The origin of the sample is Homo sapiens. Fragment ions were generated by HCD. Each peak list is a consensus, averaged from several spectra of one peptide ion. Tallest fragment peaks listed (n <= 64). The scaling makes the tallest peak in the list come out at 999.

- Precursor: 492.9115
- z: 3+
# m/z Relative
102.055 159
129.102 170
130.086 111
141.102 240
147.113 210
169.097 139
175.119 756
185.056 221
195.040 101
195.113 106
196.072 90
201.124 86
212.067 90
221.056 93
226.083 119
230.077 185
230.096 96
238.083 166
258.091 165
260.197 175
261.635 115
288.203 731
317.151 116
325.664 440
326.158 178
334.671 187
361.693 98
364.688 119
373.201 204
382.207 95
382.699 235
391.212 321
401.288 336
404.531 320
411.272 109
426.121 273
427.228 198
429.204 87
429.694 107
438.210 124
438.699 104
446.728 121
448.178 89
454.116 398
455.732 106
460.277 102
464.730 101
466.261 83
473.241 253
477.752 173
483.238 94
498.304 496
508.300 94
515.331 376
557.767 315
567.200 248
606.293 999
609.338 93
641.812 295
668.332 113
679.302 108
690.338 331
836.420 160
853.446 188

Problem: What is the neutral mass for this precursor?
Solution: Multiplying (m/z − 1.00728) by 3 gives a neutral mass of 1475.713 Da.

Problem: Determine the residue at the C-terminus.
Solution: R = arginine.

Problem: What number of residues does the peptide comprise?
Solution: It contains 13 residues.

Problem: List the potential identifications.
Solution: PPAPC(cam)TPC(cam)APRPR (secure, 99%)

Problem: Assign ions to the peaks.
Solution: [(175.119, "y1"), (195.113, "b2"), (404.531, "y10+++"), (427.228, "y7++"), (477.752, "y8++"), (508.300, "y4-NH3"), (557.767, "y9++"), (606.293, "y10++"), (641.812, "y11++"), (690.338, "y12++"), (836.420, "y7-NH3"), (853.446, "y7")]